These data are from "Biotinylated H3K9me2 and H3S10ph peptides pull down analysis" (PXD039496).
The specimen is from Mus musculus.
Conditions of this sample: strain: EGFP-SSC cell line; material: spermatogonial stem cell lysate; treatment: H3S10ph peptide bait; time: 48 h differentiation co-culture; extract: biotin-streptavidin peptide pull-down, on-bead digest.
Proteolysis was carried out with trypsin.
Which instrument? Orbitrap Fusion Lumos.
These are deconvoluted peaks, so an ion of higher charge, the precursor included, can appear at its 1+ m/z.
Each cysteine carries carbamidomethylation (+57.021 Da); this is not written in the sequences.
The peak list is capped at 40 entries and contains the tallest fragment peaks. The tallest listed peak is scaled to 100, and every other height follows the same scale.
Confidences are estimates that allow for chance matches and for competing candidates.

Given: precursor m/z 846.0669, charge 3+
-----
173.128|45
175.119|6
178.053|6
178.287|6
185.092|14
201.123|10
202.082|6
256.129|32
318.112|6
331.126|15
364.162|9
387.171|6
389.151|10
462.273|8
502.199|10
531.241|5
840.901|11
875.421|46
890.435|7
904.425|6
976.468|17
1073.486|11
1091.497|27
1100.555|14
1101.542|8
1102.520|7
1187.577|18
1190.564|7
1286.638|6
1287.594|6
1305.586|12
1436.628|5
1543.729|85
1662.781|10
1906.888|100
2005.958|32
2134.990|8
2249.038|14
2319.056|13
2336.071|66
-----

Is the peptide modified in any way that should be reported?
No.

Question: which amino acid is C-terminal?
R = arginine.

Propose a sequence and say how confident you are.
SISNEVPEHPCVSPVSNHVYER
P(correct): 0.99

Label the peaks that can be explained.
- a2, 173.128
- y1, 175.119
- internal-SP, 185.092
- b2, 201.123
- internal-SN, 202.082
- internal-SNE, 331.126
- internal-PEH, 364.162
- b5, 531.241
- y14(2+), 840.901
- y7, 904.425
- b10-NH3, 1073.486
- y9, 1100.555
- y10, 1187.577
- y11, 1286.638
- y13, 1543.729
- y14-H2O, 1662.781
- y16, 1906.888
- y17, 2005.958
- y18, 2134.990
- y19, 2249.038
- y20-NH3, 2319.056
- y20, 2336.071

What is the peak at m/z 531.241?
The ion observed at m/z 531.241 is b5. It represents the first 5 residues (SISNE), charge 1+.

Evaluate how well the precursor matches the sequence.
From the calculated m/z, 846.0677, an error of -0.9 ppm follows.

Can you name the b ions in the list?
b2 and b5.

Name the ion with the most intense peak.
The peak at m/z 1906.888 is y16: the last 16 residues (PEHPCVSPVSNHVYER), charge 1+.